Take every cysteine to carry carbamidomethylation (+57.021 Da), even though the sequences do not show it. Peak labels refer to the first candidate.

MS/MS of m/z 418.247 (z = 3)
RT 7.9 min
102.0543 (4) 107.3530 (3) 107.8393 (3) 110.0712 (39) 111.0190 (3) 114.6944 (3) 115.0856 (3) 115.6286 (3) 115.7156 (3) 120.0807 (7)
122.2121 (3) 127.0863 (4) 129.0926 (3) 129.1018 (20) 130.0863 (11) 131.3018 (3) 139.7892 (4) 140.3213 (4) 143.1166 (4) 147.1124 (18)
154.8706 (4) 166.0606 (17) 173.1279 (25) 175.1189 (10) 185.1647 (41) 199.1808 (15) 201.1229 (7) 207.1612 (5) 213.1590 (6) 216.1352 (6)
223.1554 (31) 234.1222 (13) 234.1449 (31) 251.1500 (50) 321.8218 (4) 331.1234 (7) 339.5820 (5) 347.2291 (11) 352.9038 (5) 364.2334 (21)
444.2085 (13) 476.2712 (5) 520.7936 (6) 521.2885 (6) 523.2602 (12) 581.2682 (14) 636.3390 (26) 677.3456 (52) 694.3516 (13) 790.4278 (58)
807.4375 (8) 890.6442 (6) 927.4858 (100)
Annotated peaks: 147.11: y1 +K | 234.14: y2 +S | 347.23: y3 +L | 476.27: y4 +E | 677.35: y6 +SN | 790.43: y7 +I | 927.49: y8 +H | 520.79: y9^2+ +I | 213.16: b2 +VI | 129.10: y1-H2O | 130.09: y1-NH3 | 216.14: y2-H2O | 185.16: a2 | 173.13: internal-IS-CO | 201.12: internal-IS | 223.16: internal-IH-CO | 251.15: internal-IH | 331.12: internal-SNE | 364.23: internal-IIH | 444.21: internal-ISNE | 102.05: imm. E | 110.07: imm. H
Proposed peptide: VIIHISNELSK
P(correct): 0.99
Not ruled out: none found
PTMs: none
Formula: C56H97N15O17
Theoretical neutral mass: 1251.7187 Da
Explained intensity: 73%
Cleavages seen: 8 of 10
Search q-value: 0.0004
Precursor neutral mass: 1251.719 Da

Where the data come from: The sample: material: cells. Protease for the digest: trypsin. Instrument for these spectra: Orbitrap Fusion Lumos.